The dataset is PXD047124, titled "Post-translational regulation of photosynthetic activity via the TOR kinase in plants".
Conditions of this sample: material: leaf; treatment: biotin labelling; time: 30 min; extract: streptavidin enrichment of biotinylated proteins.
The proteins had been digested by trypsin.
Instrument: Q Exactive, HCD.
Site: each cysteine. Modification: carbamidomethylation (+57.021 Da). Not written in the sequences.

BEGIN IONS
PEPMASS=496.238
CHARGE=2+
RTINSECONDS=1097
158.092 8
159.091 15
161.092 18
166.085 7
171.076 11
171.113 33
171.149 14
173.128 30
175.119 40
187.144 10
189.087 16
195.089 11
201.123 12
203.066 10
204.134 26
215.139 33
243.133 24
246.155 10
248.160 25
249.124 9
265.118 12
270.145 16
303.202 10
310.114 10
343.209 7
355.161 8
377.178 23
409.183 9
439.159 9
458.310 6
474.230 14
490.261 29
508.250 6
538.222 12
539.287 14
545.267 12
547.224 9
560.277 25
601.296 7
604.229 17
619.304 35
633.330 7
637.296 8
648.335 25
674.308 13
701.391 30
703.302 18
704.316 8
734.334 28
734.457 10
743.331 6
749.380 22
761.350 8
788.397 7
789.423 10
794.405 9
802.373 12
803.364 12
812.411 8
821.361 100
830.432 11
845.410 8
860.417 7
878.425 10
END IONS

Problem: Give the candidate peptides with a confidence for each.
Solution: GLSDEISDR (99%)

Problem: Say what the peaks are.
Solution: y1-NH3 158.092, b2 171.113, y1 175.119, b4-H2O 355.161, y3 377.178, y4 490.261, y5-H2O 601.296, y5 619.304, y6 734.334, y7 821.361